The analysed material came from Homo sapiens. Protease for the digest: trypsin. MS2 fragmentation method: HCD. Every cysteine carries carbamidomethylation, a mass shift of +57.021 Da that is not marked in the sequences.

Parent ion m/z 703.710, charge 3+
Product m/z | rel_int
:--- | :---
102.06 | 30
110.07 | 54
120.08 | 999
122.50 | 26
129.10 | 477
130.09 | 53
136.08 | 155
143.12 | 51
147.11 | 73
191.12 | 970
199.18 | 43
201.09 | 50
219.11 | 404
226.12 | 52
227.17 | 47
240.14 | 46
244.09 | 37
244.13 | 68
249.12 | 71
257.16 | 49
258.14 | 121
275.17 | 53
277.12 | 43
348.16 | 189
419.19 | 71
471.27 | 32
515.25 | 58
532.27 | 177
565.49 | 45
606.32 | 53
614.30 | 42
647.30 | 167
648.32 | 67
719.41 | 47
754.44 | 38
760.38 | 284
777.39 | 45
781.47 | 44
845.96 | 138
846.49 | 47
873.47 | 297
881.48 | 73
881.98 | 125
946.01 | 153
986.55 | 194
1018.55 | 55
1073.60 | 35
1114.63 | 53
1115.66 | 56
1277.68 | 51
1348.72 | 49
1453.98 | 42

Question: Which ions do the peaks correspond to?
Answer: 147.11 y1+ +K | 275.17 y2+ +Q | 532.27 y4+ +QE | 647.30 y5+ +D | 760.38 y6+ +L | 873.47 y7+ +L | 986.55 y8+ +L | 1114.63 y9+ +K | 845.96 y14++ | 881.48 y15++ +A | 946.01 y16++ +E | 219.11 b2+ +AF | 348.16 b3+ +E | 419.19 b4+ +A | 129.10 y1-H2O+ | 130.09 y1-NH3+ | 257.16 y2-H2O+ | 258.14 y2-NH3+ | 515.25 y4-NH3+ | 191.12 a2+ | 199.18 int(LL-CO) | 201.09 int(EA) | 227.17 int(LL) | 244.09 int(DQ) | 244.13 int(DK) | 249.12 int(FE-CO) | 277.12 int(FE) | 102.06 Imm-E | 120.08 Imm-F | 136.08 Imm-Y | 881.98 y15++ 13C

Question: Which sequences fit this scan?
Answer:
1. AFEAVDKAYKLLLDQEQK (confidence 0.99)

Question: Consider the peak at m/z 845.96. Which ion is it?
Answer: Peak at m/z 845.96, assigned y14++: the last 14 residues (VDKAYKLLLDQEQK), charge 2+.